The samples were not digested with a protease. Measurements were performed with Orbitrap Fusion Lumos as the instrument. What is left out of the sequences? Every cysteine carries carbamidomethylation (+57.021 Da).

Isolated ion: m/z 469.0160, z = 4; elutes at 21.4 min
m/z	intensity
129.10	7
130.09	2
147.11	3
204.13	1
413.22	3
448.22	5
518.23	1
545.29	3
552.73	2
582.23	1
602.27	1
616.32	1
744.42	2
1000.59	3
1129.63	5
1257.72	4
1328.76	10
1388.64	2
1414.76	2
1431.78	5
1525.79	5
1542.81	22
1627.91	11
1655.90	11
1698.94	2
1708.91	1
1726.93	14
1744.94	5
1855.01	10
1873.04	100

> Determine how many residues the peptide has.
The peptide is 15 residues long.

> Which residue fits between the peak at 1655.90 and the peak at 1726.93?
For a gap of 71.03, the match is alanine (A), with residue mass 71.04.

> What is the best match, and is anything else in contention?
RMKEAKEKRQEQIAK, 0.99

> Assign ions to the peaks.
prec+ (1873.04) | b12+ (1542.81) | b14+ (1726.93) | a13+ (1627.91) | b13+ (1655.90) | y11+ (1328.76) | y1-H2O+ (129.10) | b12-NH3+ (1525.79) | y9+ (1129.63) | y10+ (1257.72) | b4+ (545.29) | y8+ (1000.59) | y1+ (147.11) | y14-H2O+ (1698.94) | y1-NH3+ (130.09) | b11+ (1414.76) | b6+ (744.42) | b5+ (616.32)

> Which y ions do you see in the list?
y1, y8, y9, y10 and y11.

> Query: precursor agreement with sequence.
Referenced to the computed m/z of 469.0164, the error is -0.8 ppm.

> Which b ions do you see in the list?
b4, b5, b6, b11, b12, b13 and b14.